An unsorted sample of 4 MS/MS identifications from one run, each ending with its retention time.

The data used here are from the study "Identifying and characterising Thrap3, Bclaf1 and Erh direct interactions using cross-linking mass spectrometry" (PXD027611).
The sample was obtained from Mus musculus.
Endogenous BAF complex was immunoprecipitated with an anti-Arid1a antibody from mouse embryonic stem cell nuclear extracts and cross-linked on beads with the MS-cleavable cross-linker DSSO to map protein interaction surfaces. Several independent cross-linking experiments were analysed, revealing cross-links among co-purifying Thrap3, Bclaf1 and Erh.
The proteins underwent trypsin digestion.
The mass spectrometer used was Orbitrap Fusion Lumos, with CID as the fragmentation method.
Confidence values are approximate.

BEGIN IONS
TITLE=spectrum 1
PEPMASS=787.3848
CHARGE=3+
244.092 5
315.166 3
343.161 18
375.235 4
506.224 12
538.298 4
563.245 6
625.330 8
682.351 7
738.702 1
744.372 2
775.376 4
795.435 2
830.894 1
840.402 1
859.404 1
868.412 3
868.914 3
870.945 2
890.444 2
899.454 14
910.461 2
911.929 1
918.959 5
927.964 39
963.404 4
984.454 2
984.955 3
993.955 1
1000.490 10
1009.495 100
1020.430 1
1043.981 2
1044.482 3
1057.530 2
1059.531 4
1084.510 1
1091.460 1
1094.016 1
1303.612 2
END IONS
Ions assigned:
m/z 244.092: b3+
m/z 315.166: a4+
m/z 343.161: b4+
m/z 375.235: y3+
m/z 506.224: b5+
m/z 538.298: y4+
m/z 563.245: b6+
m/z 625.330: y5+
m/z 682.351: y6+
m/z 744.372: y22+++
m/z 795.435: y7+
m/z 870.945: y16++
m/z 890.444: y17-H2O++
m/z 899.454: y17++
m/z 910.461: y8+
m/z 918.959: y18-H2O++
m/z 927.964: y18++
m/z 963.404: b10+
m/z 1000.490: y19-H2O++
m/z 1009.495: y19++
m/z 1020.430: b11+
m/z 1057.530: y9+
m/z 1091.460: b12+
m/z 1303.612: b14+
Call: [+42.0106]-SGGVYGGDEVGALVFDIGSYTVR, 0.99
Recorded at 176.8 min

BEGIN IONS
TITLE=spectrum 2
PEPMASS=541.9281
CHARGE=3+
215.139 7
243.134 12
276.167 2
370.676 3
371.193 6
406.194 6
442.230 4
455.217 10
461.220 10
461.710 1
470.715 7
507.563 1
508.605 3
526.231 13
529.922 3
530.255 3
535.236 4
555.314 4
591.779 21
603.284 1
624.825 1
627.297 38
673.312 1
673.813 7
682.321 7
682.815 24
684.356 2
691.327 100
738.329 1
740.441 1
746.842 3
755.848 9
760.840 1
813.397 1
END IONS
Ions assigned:
m/z 215.139: a2+
m/z 243.134: b2+
m/z 370.676: y6++
m/z 371.193: b3+
m/z 406.194: y7++
m/z 442.230: b4+
m/z 461.220: y12+++
m/z 461.710: y8-H2O++
m/z 470.715: y8++
m/z 526.231: y9-H2O++
m/z 535.236: y9++
m/z 555.314: b5+
m/z 591.779: y10++
m/z 603.284: y5+
m/z 627.297: y11++
m/z 682.321: y12-H2O++
m/z 682.815: y12-NH3++
m/z 684.356: b6+
m/z 691.327: y12++
m/z 746.842: y13-H2O++
m/z 755.848: y13++
m/z 813.397: b7+
Call: LEQALEEAHQEGNR, 0.99
Recorded at 28.5 min

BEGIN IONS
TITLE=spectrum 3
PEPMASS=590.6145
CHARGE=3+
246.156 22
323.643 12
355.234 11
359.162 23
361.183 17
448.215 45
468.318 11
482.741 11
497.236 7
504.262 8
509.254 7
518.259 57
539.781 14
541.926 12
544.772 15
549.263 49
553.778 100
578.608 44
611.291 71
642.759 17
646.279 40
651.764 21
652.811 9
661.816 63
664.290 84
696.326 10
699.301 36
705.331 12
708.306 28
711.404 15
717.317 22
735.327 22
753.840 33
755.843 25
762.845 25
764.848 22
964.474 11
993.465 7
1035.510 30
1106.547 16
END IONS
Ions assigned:
m/z 246.156: y2+
m/z 323.643: y6-H2O++
m/z 355.234: b4+
m/z 359.162: y7-H2O++
m/z 361.183: y3+
m/z 448.215: y4+
m/z 468.318: b5+
m/z 482.741: b9++
m/z 509.254: b10-H2O++
m/z 518.259: b10++
m/z 544.772: b11-H2O++
m/z 549.263: y5+
m/z 553.778: b11++
m/z 611.291: b12++
m/z 642.759: y12-H2O++
m/z 646.279: y6-H2O+
m/z 651.764: y12++
m/z 652.811: b13-H2O++
m/z 661.816: b13++
m/z 664.290: y6+
m/z 696.326: b14-H2O++
m/z 699.301: y13-H2O++
m/z 705.331: b14++
m/z 708.306: y13++
m/z 717.317: y7-H2O+
m/z 735.327: y7+
m/z 753.840: b15-H2O++
m/z 755.843: y14-H2O++
m/z 762.845: b15++
m/z 764.848: y14++
m/z 964.474: b9+
m/z 1035.510: b10+
m/z 1106.547: b11+
Call: AGLLLDHEDAADTSDAR, 0.99
Recorded at 53.5 min

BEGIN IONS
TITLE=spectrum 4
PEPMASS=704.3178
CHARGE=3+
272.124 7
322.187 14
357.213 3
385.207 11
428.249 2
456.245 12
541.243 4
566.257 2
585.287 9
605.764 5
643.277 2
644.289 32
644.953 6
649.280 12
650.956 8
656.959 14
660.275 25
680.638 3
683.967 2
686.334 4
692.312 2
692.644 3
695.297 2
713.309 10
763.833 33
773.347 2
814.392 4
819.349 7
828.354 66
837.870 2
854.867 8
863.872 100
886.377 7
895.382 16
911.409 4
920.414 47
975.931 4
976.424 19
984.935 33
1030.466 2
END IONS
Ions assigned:
m/z 272.124: b3+
m/z 322.187: y2+
m/z 357.213: a4+
m/z 385.207: b4+
m/z 428.249: a5+
m/z 456.245: b5+
m/z 541.243: y8++
m/z 566.257: y4+
m/z 585.287: b6+
m/z 605.764: y9++
m/z 649.280: y10++
m/z 656.959: y16+++
m/z 680.638: y17+++
m/z 686.334: b7+
m/z 695.297: y5+
m/z 713.309: y11++
m/z 763.833: y12++
m/z 773.347: b14++
m/z 814.392: b8+
m/z 819.349: y13-H2O++
m/z 828.354: y13++
m/z 837.870: b15++
m/z 854.867: y14-H2O++
m/z 863.872: y14++
m/z 886.377: b16-H2O++
m/z 895.382: b16++
m/z 911.409: y15-H2O++
m/z 920.414: y15++
m/z 975.931: y16-H2O++
m/z 976.424: y16-NH3++
m/z 984.935: y16++
m/z 1030.466: b10+
Call: AAELAETQSEEEKEEDFR, 0.99
Recorded at 47.4 min